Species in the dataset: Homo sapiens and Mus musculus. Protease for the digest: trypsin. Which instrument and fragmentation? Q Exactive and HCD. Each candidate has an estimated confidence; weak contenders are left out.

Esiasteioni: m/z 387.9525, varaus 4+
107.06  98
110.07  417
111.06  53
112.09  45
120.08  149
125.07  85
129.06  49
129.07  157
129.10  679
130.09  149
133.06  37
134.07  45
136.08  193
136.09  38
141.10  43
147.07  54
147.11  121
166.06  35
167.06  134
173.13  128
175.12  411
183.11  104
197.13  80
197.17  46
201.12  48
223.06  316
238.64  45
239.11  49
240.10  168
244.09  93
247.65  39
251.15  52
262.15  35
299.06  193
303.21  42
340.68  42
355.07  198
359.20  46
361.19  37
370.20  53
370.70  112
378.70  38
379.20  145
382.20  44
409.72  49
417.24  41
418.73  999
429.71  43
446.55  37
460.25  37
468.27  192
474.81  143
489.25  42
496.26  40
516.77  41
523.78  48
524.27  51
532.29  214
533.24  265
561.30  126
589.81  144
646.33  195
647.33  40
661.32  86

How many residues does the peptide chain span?
It contains 13 residues.

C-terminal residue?
R, that is, arginine.

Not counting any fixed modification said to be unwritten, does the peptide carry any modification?
No.

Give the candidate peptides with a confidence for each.
1. EQLDQVPSRHPSR 0.99

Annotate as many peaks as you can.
{"H immonium": 110.07, "R-NH3 immonium": 112.09, "y1": 175.12, "b2-H2O": 240.10, "y2": 262.15, "y3": 359.20, "y6-H2O++": 361.19, "y6++": 370.20, "y7-H2O++": 409.72, "y7++": 418.73, "y8++": 468.27, "y4": 496.26, "y9-NH3++": 523.78, "y9-NH3++ 13C": 524.27, "y9++": 532.29, "y10++": 589.81, "y11++": 646.33}

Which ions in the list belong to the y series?
y1, y2, y3, y4, y6, y7, y8, y9, y10 and y11.

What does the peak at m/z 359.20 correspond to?
m/z 359.20 is y3: the last 3 residues (PSR), charge 1+.

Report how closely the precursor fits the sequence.
The deviation from the calculated m/z of 387.9524 is +0.3 ppm.

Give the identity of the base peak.
That peak, m/z 418.73, is y7++: the last 7 residues (PSRHPSR), charge 2+.